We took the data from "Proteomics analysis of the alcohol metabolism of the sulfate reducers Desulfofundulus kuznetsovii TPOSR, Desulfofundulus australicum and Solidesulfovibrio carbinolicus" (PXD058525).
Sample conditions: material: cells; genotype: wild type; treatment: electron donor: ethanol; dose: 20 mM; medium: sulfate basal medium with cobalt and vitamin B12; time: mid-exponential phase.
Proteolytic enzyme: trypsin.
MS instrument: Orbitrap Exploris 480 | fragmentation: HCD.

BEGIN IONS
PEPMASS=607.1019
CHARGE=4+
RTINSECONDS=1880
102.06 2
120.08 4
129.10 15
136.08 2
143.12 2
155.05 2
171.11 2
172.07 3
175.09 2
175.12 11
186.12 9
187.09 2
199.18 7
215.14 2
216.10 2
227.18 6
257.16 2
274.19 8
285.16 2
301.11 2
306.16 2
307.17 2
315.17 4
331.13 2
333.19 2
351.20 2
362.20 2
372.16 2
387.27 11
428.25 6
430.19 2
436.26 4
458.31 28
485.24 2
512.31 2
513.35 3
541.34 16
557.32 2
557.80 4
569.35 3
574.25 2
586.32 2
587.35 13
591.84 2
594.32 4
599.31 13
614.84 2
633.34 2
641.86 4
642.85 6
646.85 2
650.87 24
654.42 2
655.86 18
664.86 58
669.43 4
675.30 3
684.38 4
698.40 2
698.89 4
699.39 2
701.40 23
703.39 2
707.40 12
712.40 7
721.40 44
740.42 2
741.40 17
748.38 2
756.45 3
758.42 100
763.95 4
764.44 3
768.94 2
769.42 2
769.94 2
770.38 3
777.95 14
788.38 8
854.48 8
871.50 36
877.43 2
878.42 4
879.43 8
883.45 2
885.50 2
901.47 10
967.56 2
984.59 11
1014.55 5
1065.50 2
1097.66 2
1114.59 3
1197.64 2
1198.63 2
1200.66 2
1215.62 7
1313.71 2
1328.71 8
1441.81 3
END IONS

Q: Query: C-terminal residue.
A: R, that is, arginine.

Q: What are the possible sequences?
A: GKELLKSEGGDTLLLLGNEAIVR
Match probability: 98%

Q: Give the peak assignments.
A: 102.06 = imm E | 143.12 = internal-LG-CO | 171.11 = internal-LG | 172.07 = internal-GN | 175.12 = y1 | 186.12 = b2 | 199.18 = internal-LL-CO | 215.14 = internal-TL | 227.18 = internal-LL | 257.16 = y2-NH3 | 274.19 = y2 | 285.16 = internal-LGN | 301.11 = internal-GNE | 315.17 = b3 | 331.13 = internal-SEGG | 351.20 = y6++ | 372.16 = internal-GNEA | 387.27 = y3 | 428.25 = b4 | 436.26 = y8++ | 458.31 = y4 | 513.35 = a5 | 541.34 = b5 | 557.80 = b11++ | 569.35 = y5-H2O | 587.35 = y5 | 599.31 = b12-H2O++ | 655.86 = b13-H2O++ | 664.86 = b13++ | 669.43 = b6 | 684.38 = y6-NH3 | 701.40 = y6 | 712.40 = b14-H2O++ | 721.40 = b14++ | 740.42 = y7-H2O | 741.40 = y7-NH3 | 758.42 = y7 | 768.94 = b15-H2O++ | 769.42 = b15-NH3++ | 777.95 = b15++ | 854.48 = y8-NH3 | 871.50 = y8 | 885.50 = b8 | 967.56 = y9-NH3 | 984.59 = y9 | 1097.66 = y10 | 1114.59 = b11 | 1215.62 = b12 | 1328.71 = b13 | 1441.81 = b14

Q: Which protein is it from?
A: Indolepyruvate oxidoreductase subunit IorA (iorA, A0A4P6HRN3, Solidesulfovibrio carbinolicus), residues 2 to 24.

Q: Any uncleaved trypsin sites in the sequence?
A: The sequence shows 2: after K2 and K6.